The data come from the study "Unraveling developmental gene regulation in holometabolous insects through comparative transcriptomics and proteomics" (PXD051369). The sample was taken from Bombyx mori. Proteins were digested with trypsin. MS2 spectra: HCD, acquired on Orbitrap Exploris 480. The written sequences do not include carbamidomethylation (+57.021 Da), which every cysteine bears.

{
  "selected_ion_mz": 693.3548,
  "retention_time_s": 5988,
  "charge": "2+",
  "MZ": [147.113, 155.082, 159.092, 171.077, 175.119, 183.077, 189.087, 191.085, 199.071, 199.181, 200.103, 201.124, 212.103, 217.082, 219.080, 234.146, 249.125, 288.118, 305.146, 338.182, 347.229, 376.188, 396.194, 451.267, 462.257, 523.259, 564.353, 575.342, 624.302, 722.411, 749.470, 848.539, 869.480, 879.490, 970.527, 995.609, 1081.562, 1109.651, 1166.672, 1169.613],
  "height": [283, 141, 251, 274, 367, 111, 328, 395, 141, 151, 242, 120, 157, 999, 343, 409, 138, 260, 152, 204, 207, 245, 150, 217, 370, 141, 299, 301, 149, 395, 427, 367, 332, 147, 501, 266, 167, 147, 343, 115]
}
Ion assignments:
y1 +K	147.113
y2 +S	234.146
y3 +I	347.229
y4 +D	462.257
y5 +I	575.342
y6 +F	722.411
y7 +F	869.480
y8 +T	970.527
y10 +AQ	1169.613
b2 +TD	217.082
b3 +A	288.118
y9-17	1081.562
b2-18	199.071
a2	189.087
int AQ	200.103
int IS	201.124
int TF	249.125
int FID	376.188
int TFF	396.194
int FFID	523.259
Peptide: TDAQTFFIDISK, probability 99%
Precursor error: +5.5 ppm; Cleavages seen: 10 of 11